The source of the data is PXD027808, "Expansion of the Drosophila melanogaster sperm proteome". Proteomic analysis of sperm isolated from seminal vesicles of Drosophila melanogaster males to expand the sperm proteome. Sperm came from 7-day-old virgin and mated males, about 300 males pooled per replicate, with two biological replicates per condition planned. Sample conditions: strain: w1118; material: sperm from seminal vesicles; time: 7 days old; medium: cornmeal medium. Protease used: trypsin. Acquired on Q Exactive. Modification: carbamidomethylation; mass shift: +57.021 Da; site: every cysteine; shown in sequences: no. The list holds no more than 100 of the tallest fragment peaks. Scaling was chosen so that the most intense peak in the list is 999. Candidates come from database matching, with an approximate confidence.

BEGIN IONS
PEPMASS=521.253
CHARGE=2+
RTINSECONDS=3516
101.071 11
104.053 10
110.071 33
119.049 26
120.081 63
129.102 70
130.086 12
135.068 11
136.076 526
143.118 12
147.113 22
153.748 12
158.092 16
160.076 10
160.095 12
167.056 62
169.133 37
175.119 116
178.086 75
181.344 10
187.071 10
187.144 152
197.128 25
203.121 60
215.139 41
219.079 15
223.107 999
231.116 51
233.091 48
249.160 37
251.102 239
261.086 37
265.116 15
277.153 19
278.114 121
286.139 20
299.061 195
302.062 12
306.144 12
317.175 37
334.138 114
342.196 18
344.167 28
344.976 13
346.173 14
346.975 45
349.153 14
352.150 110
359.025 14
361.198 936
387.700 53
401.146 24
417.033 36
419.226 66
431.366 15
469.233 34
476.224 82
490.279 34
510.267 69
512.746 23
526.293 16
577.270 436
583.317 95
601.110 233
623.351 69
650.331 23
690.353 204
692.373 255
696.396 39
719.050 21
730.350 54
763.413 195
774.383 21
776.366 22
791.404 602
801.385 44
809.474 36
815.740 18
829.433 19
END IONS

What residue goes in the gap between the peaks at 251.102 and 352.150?
The match is threonine (T): gap 101.048, residue mass 101.048.

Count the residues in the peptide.
8 residues.

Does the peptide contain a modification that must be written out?
No reportable modification.

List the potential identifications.
SYTITDWR
Confidence: 0.99
Could also be: none found

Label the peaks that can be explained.
136.076 [imm Y] | 158.092 [y1-NH3] | 175.119 [y1] | 187.144 [int. TI-CO] | 197.128 [int. TI-H2O] | 215.139 [int. TI] | 223.107 [a2] | 233.091 [b2-H2O] | 251.102 [b2] | 265.116 [int. YT] | 334.138 [b3-H2O] | 344.167 [y2-NH3] | 352.150 [b3] | 361.198 [y2] | 476.224 [y3] | 577.270 [y4] | 690.353 [y5] | 774.383 [y6-NH3] | 791.404 [y6]